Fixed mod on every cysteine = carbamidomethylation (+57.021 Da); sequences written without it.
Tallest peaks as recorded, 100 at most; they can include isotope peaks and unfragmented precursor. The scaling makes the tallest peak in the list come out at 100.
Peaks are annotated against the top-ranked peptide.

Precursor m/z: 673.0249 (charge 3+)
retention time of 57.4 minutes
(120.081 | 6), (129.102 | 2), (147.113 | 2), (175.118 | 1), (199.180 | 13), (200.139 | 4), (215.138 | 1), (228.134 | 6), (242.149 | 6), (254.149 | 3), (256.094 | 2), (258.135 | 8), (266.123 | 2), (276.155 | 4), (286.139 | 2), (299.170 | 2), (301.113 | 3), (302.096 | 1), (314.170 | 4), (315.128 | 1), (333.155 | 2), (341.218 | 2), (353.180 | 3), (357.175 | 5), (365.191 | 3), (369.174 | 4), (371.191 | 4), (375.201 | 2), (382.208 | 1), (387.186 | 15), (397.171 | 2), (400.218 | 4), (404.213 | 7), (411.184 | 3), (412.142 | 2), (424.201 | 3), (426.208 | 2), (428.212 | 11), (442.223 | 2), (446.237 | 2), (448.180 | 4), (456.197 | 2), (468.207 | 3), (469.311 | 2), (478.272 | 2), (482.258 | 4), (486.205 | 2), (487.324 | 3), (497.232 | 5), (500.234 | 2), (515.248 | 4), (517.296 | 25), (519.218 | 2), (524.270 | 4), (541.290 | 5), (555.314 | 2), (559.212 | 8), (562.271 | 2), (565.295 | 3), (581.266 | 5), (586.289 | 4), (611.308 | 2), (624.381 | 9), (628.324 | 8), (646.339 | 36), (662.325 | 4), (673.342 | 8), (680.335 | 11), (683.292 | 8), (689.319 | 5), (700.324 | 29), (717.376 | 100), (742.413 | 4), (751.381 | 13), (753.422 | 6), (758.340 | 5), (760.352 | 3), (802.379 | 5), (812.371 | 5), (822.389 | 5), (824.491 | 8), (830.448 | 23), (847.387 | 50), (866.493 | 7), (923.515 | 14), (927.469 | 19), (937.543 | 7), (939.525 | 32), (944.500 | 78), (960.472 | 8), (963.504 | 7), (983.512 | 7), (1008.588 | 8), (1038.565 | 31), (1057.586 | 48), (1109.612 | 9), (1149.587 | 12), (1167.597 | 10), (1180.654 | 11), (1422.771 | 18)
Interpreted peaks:
* 120.081 = imm F
* 129.102 = y1-H2O
* 147.113 = y1
* 200.139 = int IN-CO
* 228.134 = int IN
* 242.149 = int LQ
* 254.149 = b3-H2O
* 276.155 = y2
* 299.170 = int NLA
* 301.113 = int DAN
* 314.170 = int LAE
* 315.128 = int QDA
* 333.155 = int ANF
* 341.218 = int LIN
* 353.180 = int ELQ-H2O
* 357.175 = int LQD
* 371.191 = int ELQ
* 375.201 = int NFL
* 382.208 = b4-H2O
* 387.186 = y3-NH3
* 400.218 = b4
* 404.213 = y3
* 428.212 = int LQDA
* 446.237 = int ANFL
* 448.180 = int DANF
* 497.232 = b5-H2O
* 500.234 = int ELQE
* 515.248 = b5
* 517.296 = y4
* 628.324 = y5-H2O
* 646.339 = y5
* 683.292 = b7-NH3
* 700.324 = b7
* 717.376 = y6
* 847.387 = b8
* 927.469 = y8-NH3
* 944.500 = y8
* 960.472 = b9
* 1057.586 = y9
Ranked matches: {"ASLQDANFLINLAELQEK": 0.99}
Modifications: none
Error: +0.0 ppm
Explained intensity: 57%
Backbone bonds with an ion: 12 of 17
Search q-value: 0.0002
Source protein: ACT domain-containing protein (PPAR00522_LOCUS12570, A0A7S0V0Y4)
Position in protein: 145-162
Precursor neutral mass: 2016.053 Da
Order not shown by the fragments: A1-Q4, A6-N7, N11-L12
Likely interfering peptide: LIEDGLALLRDPSLAAVDTVHQVLK [z=4] - y4 487.324, y5 624.381, y7 824.491, y8 939.525

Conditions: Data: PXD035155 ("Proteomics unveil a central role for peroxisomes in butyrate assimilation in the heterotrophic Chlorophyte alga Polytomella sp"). Sampled organism(s): Polytomella sp. SAG 198.80. Experimental condition: strain: SAG 198.80; material: cells; medium: HAP medium with acetate (1 gC/L); time: exponential growth phase. Enzymatic digestion was performed using trypsin. Recorded on Q Exactive HF.